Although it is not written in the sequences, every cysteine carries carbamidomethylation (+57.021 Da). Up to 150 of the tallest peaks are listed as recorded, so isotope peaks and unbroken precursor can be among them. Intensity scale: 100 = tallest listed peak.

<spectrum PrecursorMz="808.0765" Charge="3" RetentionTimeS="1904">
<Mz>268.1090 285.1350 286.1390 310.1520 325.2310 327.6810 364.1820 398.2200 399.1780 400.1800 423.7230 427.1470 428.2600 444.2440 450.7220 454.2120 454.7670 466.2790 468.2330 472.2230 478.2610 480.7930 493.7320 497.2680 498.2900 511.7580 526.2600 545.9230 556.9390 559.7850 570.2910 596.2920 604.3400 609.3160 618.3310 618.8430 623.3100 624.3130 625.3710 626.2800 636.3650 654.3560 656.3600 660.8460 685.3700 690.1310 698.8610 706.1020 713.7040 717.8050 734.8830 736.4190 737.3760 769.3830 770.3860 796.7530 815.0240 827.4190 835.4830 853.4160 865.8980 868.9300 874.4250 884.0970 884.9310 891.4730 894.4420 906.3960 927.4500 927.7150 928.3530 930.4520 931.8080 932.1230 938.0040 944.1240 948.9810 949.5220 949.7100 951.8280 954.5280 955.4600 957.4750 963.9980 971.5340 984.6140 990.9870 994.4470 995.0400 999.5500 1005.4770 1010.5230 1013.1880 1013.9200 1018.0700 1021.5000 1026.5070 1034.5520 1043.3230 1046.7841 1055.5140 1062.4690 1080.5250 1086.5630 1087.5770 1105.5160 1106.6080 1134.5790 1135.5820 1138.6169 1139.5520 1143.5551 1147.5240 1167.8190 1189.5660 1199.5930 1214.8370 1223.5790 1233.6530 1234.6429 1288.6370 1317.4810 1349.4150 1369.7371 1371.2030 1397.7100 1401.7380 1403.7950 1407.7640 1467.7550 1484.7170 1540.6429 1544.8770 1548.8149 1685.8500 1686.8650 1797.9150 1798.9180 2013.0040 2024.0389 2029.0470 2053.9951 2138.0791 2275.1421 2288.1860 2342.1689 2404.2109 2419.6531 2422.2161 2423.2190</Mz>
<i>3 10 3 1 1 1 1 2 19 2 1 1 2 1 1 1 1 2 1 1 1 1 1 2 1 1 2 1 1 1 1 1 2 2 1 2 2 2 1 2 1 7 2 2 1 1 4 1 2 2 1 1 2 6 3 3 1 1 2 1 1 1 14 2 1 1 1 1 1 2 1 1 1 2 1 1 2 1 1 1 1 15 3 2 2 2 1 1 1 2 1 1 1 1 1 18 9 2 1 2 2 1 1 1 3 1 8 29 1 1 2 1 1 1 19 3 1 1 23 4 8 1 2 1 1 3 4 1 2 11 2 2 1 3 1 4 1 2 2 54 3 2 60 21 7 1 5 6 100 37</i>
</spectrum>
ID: FHNPQIHFLVYAWDSTYRK, probability 0.99
PTMs: none
Mass error: +2.4 ppm
Bond coverage: 15 of 18
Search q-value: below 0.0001
From protein: Cadherin-1 (CDH1, P12830)
Organism: Homo sapiens
Observed mass: 2421.208 Da
Stretches of unproven order: S15-T16, Y17-K19
Fragment ions:
2422.2161: parent
2138.0791: y17
2024.0389: y16
2423.2190: parent+i
1134.5790: b9
1233.6530: b10
2275.1421: y18
1189.5660: y9
399.1780: b3
1021.5000: b8
955.4600: y7
874.4250: b7
1467.7550: b12
285.1350: b2
1026.5070: y8
1288.6370: y10
654.3560: y5
769.3830: y6
698.8610: b11²⁺
770.3860: y6+i
286.1390: b2+i
737.3760: b6
1798.9180: y14
963.9980: y15²⁺
398.2200: int(IHF)
466.2790: y3
400.1800: b3+i
1685.8500: y13
736.4190: int(PQIHFL)
827.4190: b13²⁺
884.9310: b14²⁺
327.6810: y5²⁺
1135.5820: b9+i

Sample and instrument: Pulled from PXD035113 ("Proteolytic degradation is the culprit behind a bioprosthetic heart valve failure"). The sample was obtained from Homo sapiens. Protease used: trypsin. MS instrument: maXis.